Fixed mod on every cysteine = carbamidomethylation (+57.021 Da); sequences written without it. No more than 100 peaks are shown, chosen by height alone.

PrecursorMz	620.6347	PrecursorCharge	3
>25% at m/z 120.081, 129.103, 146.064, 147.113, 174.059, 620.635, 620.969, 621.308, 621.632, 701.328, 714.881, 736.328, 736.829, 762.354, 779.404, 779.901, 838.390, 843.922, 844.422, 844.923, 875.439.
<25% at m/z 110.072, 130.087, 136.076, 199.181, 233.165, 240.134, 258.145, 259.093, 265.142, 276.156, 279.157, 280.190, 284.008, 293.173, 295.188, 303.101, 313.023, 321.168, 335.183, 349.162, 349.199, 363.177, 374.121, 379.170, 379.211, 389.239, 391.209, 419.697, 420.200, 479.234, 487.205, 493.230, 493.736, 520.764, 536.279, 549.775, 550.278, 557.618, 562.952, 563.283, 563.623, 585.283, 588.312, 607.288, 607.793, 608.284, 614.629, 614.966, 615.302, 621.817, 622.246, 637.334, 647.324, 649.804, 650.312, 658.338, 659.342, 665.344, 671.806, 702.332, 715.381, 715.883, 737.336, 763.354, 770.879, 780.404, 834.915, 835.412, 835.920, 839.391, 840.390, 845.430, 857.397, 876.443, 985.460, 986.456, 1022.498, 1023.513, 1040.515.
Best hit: (ac)-MEELRHFIDEELEK - secure, 99%
Mods: acetylation on the N-terminus; Formula: C81H126N20O28S; Calculated mass: 1858.8771 Da; Precursor mass error: +2.8 ppm; From protein: Histone-lysine N-methyltransferase SETDB1 (SETDB1, Q15047); Location: 37-50; Protein's organism: Homo sapiens; Measured neutral mass: 1858.882 Da
Fragment annotation: {"110.072": "immonium H", "120.081": "immonium F", "129.103": "y(1)-18", "130.087": "y(1)-17", "146.064": "a(1)", "147.113": "y(1)", "174.059": "b(1)", "258.145": "y(2)-18", "259.093": "int(EE)", "276.156": "y(2)", "303.101": "b(2)", "374.121": "int(DEE)", "389.239": "y(3)", "419.697": "b(6)^2", "420.200": "b(6)^2+i", "487.205": "int(IDEE)", "493.230": "b(7)^2", "493.736": "b(7)^2+i", "549.775": "b(8)^2", "562.952": "y(13)^3", "563.283": "y(13)^3+i", "607.288": "b(9)^2", "607.793": "b(9)^2+i", "614.629": "prec-18^3", "614.966": "prec-18^3+i", "615.302": "prec-18^3+2i", "620.635": "prec^3", "620.969": "prec^3+i", "621.308": "prec^3+2i", "647.324": "y(5)", "658.338": "y(10)^2", "671.806": "b(10)^2", "701.328": "b(5)", "702.332": "b(5)+i", "714.881": "y(11)^2", "715.381": "y(11)^2+i", "715.883": "y(11)^2+2i", "736.328": "b(11)^2", "736.829": "b(11)^2+i", "737.336": "b(11)^2+2i", "762.354": "y(6)", "763.354": "y(6)+i", "770.879": "y(12)-17^2", "779.404": "y(12)^2", "779.901": "y(12)^2+i", "780.404": "y(12)^2+2i", "834.915": "y(13)-18^2", "835.412": "y(13)-18^2+i", "835.920": "y(13)-18^2+2i", "838.390": "b(6)", "839.391": "b(6)+i", "840.390": "b(6)+2i", "843.922": "y(13)^2", "844.422": "y(13)^2+i", "844.923": "y(13)^2+2i", "845.430": "y(13)^2+3i", "857.397": "b(13)^2", "875.439": "y(7)", "876.443": "y(7)+i", "985.460": "b(7)", "986.456": "b(7)+i", "1022.498": "y(8)"}

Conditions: Organism of origin: Homo sapiens. Fragmentation was done with HCD.